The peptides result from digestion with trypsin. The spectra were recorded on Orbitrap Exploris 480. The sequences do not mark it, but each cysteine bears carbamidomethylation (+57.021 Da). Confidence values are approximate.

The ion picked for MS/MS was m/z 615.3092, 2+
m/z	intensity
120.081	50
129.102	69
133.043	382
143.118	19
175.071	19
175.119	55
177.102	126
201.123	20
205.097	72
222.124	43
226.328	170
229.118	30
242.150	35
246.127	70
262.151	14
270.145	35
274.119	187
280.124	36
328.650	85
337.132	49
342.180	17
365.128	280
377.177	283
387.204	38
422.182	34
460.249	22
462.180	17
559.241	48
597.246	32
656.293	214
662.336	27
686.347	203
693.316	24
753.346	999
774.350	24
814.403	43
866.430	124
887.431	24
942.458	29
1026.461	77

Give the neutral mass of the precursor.
1228.604 Da, which is the difference m/z − 1.00728 multiplied by 2.

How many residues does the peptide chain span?
Length: 11 residues.

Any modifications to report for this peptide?
Nope.

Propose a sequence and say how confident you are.
SSLQQPEGIDR [99%]

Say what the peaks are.
175.071 b2 | 175.119 y1 | 270.145 b3-H2O | 460.249 y4 | 686.347 y6 | 753.346 b7-NH3 | 814.403 y7 | 942.458 y8

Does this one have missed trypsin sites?
None present.